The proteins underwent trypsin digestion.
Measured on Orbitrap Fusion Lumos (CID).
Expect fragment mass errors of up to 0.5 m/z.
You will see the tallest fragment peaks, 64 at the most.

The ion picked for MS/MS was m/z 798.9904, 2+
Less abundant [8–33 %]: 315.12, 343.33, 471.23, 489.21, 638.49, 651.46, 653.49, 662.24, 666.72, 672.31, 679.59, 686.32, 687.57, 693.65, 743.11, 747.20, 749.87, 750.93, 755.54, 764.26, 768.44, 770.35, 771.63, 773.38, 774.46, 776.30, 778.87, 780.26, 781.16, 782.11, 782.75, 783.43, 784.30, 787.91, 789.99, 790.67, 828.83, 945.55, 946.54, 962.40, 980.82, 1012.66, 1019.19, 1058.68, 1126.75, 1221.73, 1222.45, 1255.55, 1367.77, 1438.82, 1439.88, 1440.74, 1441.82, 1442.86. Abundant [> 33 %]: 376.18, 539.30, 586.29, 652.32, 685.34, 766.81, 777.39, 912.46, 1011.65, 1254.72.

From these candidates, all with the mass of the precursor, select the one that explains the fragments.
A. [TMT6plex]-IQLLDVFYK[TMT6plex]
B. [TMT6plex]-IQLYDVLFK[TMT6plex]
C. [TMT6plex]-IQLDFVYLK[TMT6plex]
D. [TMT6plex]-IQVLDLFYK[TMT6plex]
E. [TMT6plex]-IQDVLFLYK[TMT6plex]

The answer is E. How many b and y ions match? 9 for A, 7 for B, 9 for C, 9 for D and 14 for E.

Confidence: near certain, 99%
Ions assigned:
ion	m/z
a1	315.12
b1	343.33
y1	376.18
b2	471.23
y2	539.30
b3	586.29
y3	652.32
y3 iso1	653.49
b4	685.34
b4 iso1	686.32
parent-H2O²⁺	789.99
y5	912.46
b6	945.55
b6 iso1	946.54
y6	1011.65
y6 iso1	1012.66
b7	1058.68
y7	1126.75
b8	1221.73
y8	1254.72
y8 iso1	1255.55